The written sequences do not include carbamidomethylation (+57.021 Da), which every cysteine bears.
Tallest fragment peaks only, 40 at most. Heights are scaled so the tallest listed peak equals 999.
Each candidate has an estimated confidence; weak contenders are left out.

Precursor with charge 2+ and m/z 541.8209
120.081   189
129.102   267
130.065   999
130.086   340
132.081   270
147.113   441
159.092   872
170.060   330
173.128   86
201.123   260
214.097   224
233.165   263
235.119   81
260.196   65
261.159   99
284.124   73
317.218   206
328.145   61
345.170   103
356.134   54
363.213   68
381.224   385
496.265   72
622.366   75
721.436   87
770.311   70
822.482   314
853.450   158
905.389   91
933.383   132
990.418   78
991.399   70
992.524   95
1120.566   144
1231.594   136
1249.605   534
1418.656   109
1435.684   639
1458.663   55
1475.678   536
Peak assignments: 147.113: y1 +K, 381.224: y3 +PH, 622.366: y5 +QI, 721.436: y6 +V, 822.482: y7 +T, 261.159: b2 +LF, 129.102: y1-H2O, 130.086: y1-NH3, 363.213: y3-H2O, 233.165: a2, 120.081: immonium F
Candidate: LFTVQIPHK
Confidence in the match: high
Close rivals: none
Elemental formula: C52H83N13O12
Precursor error: -1.1 ppm
Bond coverage: 5 of 8

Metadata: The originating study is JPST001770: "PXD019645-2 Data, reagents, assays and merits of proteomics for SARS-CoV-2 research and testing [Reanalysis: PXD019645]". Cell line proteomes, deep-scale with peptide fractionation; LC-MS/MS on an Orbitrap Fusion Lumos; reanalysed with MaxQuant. Enzyme: trypsin. Acquired on Orbitrap Fusion Lumos.